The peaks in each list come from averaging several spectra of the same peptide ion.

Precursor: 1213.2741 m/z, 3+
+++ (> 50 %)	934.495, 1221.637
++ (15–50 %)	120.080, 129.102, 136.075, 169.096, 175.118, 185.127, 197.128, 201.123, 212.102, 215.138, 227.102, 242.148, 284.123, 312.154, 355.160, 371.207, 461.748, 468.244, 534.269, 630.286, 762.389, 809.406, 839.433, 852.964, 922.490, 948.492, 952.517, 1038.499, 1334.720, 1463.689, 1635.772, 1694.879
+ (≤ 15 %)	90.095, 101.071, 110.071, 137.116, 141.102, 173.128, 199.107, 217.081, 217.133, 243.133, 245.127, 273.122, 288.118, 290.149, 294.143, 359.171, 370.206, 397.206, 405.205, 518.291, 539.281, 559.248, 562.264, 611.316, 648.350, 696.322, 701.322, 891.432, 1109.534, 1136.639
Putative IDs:
1. RRGAPNCLLLADLPFMAYATPEQAFENAATVMR [90%]
Elemental formula: C160H253N45O46S3; Monoisotopic mass: 3636.8003 Da; Source protein: 3-methyl-2-oxobutanoate hydroxymethyltransferase (panB, P31057)
Identified fragments: y13 (1463.689), immonium F (120.080), immonium Y (136.075), y7 (762.389), y1 (175.118), y15 (1635.772), y9 (1038.499), y10 (1109.534), immonium Q (101.071), y6 (648.350), y8 (891.432), y4-NH3²⁺ (245.127)

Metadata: Taxonomy: Escherichia coli. Method used for fragmentation: HCD.